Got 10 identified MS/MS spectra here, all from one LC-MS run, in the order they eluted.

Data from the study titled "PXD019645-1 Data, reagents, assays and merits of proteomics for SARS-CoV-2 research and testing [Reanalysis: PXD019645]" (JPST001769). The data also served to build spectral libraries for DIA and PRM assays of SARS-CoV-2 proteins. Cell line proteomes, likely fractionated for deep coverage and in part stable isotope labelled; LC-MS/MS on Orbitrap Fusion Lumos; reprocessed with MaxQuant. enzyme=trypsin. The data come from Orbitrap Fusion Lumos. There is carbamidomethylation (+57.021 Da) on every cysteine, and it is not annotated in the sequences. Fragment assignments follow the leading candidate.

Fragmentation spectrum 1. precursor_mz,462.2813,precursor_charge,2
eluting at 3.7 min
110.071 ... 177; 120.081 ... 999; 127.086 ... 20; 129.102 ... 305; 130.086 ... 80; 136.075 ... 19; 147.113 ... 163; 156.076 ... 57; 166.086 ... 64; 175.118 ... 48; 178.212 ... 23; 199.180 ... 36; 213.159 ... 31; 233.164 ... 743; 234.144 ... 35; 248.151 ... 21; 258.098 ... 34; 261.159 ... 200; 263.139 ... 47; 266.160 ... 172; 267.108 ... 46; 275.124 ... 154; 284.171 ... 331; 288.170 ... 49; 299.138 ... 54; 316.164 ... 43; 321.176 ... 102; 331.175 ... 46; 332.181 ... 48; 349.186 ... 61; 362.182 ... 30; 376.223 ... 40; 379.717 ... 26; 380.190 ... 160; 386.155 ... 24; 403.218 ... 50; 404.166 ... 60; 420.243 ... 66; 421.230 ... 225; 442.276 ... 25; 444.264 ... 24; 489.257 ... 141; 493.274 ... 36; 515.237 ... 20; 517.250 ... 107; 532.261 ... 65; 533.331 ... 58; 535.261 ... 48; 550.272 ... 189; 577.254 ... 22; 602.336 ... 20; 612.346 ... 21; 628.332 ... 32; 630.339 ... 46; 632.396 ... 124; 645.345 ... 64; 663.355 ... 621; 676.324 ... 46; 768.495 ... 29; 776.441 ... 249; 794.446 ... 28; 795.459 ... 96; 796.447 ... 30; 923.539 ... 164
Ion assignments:
147.113	y1
234.144	y2
321.176	y3
420.243	y4
533.331	y5
632.396	y6
795.459	y7
129.102	y1-H2O
130.086	y1-NH3
403.218	y4-NH3
136.075	imm. Y
Assignment: KYVIVSSK
How sure: 0.90
Could also be: none
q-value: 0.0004
Precursor neutral mass: 922.548 Da
Likely also present: FLLEHHK [z=2] - b2 261.159, y2 284.171, y3 421.230, y4 550.272, y5 663.355, y6 776.441

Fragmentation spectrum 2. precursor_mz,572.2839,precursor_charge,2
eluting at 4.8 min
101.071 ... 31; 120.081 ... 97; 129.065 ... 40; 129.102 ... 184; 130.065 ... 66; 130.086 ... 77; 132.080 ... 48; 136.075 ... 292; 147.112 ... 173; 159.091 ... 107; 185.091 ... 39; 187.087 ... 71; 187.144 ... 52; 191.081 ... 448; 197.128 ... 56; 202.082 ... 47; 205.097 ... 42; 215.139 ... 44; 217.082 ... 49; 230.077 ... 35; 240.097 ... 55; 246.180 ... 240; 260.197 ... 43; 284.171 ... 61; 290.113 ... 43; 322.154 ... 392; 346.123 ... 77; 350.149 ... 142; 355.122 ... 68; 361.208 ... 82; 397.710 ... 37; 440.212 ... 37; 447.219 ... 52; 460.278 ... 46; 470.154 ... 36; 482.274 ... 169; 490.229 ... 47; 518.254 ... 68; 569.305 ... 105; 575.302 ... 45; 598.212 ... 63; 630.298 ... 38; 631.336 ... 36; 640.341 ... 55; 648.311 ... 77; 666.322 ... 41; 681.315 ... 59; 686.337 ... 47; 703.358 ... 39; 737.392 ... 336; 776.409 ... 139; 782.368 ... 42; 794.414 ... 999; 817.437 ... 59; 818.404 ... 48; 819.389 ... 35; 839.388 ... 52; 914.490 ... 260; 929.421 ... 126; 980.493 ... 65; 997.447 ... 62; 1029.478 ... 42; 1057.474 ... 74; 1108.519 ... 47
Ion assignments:
147.112	y1
284.171	y2
482.274	y4
569.305	y5
640.341	y6
737.392	y7
794.414	y8
397.710	y8(2+)
980.493	y9
350.149	b2
997.447	b9
129.102	y1-H2O
130.086	y1-NH3
776.409	y8-H2O
322.154	a2
185.091	internal-SP
136.075	imm. Y
159.091	imm. W
Assignment: YWGPASPTHK
How sure: 0.99
Could also be: none
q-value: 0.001
Precursor neutral mass: 1142.553 Da

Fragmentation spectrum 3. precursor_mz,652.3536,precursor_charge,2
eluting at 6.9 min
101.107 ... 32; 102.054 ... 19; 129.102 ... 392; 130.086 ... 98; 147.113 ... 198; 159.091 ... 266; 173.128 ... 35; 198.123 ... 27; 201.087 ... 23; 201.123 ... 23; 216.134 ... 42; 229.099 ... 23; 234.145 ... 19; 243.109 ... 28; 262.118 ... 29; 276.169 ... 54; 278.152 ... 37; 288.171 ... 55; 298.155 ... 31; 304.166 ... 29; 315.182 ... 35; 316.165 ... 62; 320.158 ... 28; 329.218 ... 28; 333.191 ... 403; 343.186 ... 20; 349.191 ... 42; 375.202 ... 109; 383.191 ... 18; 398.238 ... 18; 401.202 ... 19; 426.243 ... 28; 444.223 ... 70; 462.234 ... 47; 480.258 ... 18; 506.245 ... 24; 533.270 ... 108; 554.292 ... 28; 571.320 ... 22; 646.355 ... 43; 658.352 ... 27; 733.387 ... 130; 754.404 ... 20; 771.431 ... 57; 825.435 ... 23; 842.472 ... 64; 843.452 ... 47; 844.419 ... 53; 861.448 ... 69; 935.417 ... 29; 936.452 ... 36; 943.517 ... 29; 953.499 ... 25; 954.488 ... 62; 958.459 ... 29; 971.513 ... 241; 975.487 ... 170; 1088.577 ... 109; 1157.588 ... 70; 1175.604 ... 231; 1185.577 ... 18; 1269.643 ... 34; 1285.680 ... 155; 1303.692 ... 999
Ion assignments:
147.113	y1
333.191	y2
462.234	y3
533.270	y4
646.355	y5
733.387	y6
861.448	y7
975.487	y8
1088.577	y9
1175.604	y10
216.134	b2
329.218	b3
571.320	b5
658.352	b6
771.431	b7
842.472	b8
971.513	b9
1157.588	b10
129.102	y1-H2O
130.086	y1-NH3
315.182	y2-H2O
316.165	y2-NH3
444.223	y3-H2O
844.419	y7-NH3
958.459	y8-NH3
198.123	b2-H2O
554.292	b5-NH3
754.404	b7-NH3
953.499	b9-H2O
954.488	b9-NH3
101.107	a1
943.517	a9
1303.692	precursor
173.128	internal-SL-CO
201.087	internal-AE
201.123	internal-SL
243.109	internal-NQ
401.202	internal-SLAE
102.054	imm. E
159.091	imm. W
Assignment: KSLNQSLAEWK
How sure: 0.99
Could also be: none
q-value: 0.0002
Precursor neutral mass: 1302.693 Da

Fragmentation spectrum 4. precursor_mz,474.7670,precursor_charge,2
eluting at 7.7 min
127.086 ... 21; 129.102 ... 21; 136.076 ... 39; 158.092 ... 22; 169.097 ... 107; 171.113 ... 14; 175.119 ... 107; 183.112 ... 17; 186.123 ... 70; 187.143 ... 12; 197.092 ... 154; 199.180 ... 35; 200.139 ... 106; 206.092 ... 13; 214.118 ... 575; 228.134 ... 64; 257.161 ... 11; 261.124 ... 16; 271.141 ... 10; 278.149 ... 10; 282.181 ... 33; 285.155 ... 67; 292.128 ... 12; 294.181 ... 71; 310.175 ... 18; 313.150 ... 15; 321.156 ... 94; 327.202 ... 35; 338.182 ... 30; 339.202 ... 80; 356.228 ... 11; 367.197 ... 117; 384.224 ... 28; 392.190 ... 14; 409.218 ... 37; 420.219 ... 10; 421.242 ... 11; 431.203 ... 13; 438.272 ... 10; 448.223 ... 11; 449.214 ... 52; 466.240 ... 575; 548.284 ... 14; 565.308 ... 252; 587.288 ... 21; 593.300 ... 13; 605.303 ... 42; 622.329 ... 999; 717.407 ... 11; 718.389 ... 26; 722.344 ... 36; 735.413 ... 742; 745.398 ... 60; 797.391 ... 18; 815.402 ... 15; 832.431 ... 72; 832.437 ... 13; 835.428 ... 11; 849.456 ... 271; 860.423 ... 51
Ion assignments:
175.119	y1
338.182	y2
409.218	y3
466.240	y4
565.308	y5
622.329	y6
735.413	y7
849.456	y8
214.118	b2
327.202	b3
384.224	b4
158.092	y1-NH3
321.156	y2-NH3
392.190	y3-NH3
449.214	y4-NH3
548.284	y5-NH3
605.303	y6-NH3
718.389	y7-NH3
832.431	y8-NH3
197.092	b2-NH3
310.175	b3-NH3
367.197	b4-NH3
186.123	a2
356.228	a4
171.113	internal-LG
200.139	internal-NL-CO
228.134	internal-NL
285.155	internal-NLG
292.128	internal-GAY
136.076	imm. Y
Assignment: VNLGVGAYR
How sure: 0.99
Could also be: none
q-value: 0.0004
Precursor neutral mass: 947.519 Da

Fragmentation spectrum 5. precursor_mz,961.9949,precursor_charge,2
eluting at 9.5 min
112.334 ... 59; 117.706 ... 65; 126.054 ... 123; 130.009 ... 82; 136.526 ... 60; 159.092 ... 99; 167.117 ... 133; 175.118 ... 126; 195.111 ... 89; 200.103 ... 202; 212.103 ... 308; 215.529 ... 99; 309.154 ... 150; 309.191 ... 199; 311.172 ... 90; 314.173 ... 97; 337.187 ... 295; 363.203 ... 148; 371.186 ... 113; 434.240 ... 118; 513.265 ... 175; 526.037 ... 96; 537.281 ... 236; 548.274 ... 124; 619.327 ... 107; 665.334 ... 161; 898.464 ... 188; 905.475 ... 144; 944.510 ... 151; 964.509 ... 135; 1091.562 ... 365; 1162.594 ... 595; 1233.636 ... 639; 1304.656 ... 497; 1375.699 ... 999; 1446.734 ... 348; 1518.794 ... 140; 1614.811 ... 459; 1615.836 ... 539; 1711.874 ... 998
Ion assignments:
175.118	y1
537.281	y5
665.334	y6
1091.562	y10
1162.594	y11
1233.636	y12
1304.656	y13
1375.699	y14
1446.734	y15
1614.811	y17
1711.874	y18
212.103	b3
309.154	b4
548.274	b7
619.327	b8
167.117	internal-PP-CO
195.111	internal-PP
200.103	internal-AQ
311.172	internal-PAAA
337.187	internal-PPAA
363.203	internal-PPPA
434.240	internal-PPPAA
Assignment: GGPPPAAAAAAQAQVQGASFR
How sure: 0.99
Could also be: none
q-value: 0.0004
Precursor neutral mass: 1921.975 Da

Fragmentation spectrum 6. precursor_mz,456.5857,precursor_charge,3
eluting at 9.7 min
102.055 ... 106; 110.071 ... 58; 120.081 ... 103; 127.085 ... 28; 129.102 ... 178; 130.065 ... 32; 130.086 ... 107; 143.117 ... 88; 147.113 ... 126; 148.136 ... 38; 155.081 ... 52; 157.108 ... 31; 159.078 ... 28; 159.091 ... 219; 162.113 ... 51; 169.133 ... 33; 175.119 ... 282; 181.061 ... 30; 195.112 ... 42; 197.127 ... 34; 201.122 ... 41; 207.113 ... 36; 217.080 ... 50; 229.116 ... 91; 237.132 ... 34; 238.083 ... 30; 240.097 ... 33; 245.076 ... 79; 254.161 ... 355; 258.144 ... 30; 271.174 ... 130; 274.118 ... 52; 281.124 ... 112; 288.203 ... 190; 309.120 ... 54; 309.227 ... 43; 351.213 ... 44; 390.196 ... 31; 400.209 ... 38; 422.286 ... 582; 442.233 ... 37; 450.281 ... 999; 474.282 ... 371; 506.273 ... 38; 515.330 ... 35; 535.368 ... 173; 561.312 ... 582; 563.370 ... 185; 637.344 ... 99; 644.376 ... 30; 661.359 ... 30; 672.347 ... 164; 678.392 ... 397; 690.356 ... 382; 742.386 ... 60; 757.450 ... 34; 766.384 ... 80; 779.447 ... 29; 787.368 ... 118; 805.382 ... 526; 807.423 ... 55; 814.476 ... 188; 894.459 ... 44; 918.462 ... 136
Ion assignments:
175.119	y1
288.203	y2
474.282	y3
561.312	y4
690.356	y5
805.382	y6
918.462	y7
254.161	b2
351.213	b3
450.281	b4
563.370	b5
678.392	b6
894.459	b8
157.108	y1-H2O
271.174	y2-NH3
672.347	y5-H2O
787.368	y6-H2O
237.132	b2-NH3
661.359	b6-NH3
422.286	a4
535.368	a5
169.133	internal-PV-CO
195.112	internal-PP
197.127	internal-PV
201.122	internal-LD-CO
217.080	internal-ES
229.116	internal-LD
245.076	internal-DE
274.118	internal-SW
102.055	imm. E
159.091	imm. W
Assignment: RPPVLDESWIR
How sure: 0.99
Could also be: none
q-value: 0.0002
Precursor neutral mass: 1366.735 Da

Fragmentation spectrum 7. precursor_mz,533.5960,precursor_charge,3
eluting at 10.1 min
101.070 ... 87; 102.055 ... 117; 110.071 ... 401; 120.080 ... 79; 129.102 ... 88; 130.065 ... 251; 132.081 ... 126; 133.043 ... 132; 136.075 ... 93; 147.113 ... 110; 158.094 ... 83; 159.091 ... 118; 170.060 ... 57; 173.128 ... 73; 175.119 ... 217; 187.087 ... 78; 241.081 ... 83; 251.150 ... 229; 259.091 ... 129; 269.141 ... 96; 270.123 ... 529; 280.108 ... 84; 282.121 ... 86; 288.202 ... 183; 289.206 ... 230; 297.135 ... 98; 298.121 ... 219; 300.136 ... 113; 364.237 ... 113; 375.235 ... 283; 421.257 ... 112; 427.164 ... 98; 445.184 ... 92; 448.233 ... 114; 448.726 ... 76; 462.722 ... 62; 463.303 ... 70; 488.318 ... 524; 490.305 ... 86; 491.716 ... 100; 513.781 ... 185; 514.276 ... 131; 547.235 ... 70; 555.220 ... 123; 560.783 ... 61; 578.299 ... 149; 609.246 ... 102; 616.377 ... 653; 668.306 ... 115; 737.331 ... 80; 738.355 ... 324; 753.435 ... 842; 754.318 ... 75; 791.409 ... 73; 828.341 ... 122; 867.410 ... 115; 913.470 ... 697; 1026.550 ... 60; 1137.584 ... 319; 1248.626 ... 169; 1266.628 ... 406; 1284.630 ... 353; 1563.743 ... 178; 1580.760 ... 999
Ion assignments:
175.119	y1
288.202	y2
375.235	y3
488.318	y4
616.377	y5
753.435	y6
913.470	y7
1026.550	y8
513.781	y8(2+)
578.299	y9(2+)
1284.630	y10
158.094	y1-NH3
448.233	y7-H2O(2+)
448.726	y7-NH3(2+)
1137.584	y9-H2O
1266.628	y10-H2O
297.135	b2-H2O
298.121	b2-NH3
427.164	b3-NH3
555.220	b4-H2O
668.306	b5-H2O
828.341	b6-H2O
101.070	a1
241.081	internal-EE-H2O
259.091	internal-EE
102.055	imm. E
110.071	imm. H
133.043	imm. C(cam)
159.091	imm. W
Assignment: QWEELCHQLSLR
How sure: 0.99
Could also be: none
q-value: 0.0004
Precursor neutral mass: 1597.766 Da

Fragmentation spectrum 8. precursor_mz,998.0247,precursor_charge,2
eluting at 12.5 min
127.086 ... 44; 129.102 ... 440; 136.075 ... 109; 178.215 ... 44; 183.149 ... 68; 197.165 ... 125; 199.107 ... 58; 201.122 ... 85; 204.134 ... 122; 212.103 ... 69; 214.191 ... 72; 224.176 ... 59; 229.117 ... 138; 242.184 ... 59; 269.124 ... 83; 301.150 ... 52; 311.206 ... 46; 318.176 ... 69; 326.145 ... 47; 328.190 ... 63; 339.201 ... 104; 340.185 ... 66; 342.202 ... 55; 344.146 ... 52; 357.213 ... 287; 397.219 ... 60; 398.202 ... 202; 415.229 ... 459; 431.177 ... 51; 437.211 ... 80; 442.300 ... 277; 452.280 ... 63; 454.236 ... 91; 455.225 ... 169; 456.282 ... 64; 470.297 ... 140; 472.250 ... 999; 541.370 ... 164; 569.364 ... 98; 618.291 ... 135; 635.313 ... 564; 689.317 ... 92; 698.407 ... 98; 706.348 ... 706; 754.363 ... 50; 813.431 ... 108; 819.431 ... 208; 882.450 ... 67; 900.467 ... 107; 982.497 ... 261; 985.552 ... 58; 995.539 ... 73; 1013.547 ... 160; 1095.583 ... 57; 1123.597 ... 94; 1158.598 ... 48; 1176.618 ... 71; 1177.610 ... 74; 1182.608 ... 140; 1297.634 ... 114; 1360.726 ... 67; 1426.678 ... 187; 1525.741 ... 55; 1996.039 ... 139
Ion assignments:
204.134	y2
318.176	y3
415.229	y4
472.250	y5
635.313	y6
706.348	y7
819.431	y8
982.497	y9
1095.583	y10
1182.608	y11
1297.634	y12
1426.678	y13
1525.741	y14
242.184	b2
357.213	b3
470.297	b4
569.364	b5
698.407	b6
813.431	b7
900.467	b8
1013.547	b9
1176.618	b10
1360.726	b12
129.102	y1-H2O
301.150	y3-NH3
397.219	y4-H2O
398.202	y4-NH3
455.225	y5-NH3
618.291	y6-NH3
689.317	y7-NH3
754.363	y14-H2O(2+)
224.176	b2-H2O
339.201	b3-H2O
340.185	b3-NH3
452.280	b4-H2O
882.450	b8-H2O
995.539	b9-H2O
1158.598	b10-H2O
214.191	a2
442.300	a4
541.370	a5
985.552	a9
201.122	internal-SI
212.103	internal-PN
229.117	internal-LD
269.124	internal-GPN
326.145	internal-GPNG
342.202	internal-LDI
344.146	internal-VED
431.177	internal-VEDS
136.075	imm. Y
Assignment: KLDIVEDSIYIAYGPNGK
How sure: 0.99
Could also be: none
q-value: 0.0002
Precursor neutral mass: 1994.035 Da

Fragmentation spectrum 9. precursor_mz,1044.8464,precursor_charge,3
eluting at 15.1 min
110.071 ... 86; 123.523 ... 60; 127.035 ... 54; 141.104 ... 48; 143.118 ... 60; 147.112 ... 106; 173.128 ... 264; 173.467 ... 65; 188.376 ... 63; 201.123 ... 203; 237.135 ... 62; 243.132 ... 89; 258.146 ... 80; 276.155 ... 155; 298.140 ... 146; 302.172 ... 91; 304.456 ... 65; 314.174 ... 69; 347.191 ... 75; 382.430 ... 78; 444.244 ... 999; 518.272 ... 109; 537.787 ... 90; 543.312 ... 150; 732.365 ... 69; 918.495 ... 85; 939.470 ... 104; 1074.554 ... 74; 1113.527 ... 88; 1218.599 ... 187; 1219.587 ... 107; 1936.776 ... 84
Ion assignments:
147.112	y1
276.155	y2
347.191	y3
444.244	y4
543.312	y5
939.470	y8
201.123	b2
302.172	b3
918.495	b9
258.146	y2-H2O
518.272	y9-NH3(2+)
173.128	a2
237.135	internal-HV
243.132	internal-IE
298.140	internal-PAE
110.071	imm. H
Assignment: SITPPSHVVDLLDSIEDM(ox)DLCHVVPAEK
How sure: 0.90
Could also be: none
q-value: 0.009
Precursor neutral mass: 3131.517 Da

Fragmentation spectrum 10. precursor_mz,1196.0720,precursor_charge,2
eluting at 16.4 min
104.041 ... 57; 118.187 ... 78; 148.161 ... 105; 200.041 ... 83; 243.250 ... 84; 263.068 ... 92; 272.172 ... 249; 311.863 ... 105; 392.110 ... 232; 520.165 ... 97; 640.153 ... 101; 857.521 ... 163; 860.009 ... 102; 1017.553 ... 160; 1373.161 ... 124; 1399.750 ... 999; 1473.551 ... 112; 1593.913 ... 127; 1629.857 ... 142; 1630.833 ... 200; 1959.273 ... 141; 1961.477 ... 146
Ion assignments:
272.172	y2
857.521	y7
1017.553	y8
1399.750	y11
1629.857	y13
263.068	b2
392.110	b3
520.165	b4
Assignment: M(ox)DEQELTEPVWCPYLLVPR
How sure: 0.90
Could also be: none
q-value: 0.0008
Precursor neutral mass: 2390.129 Da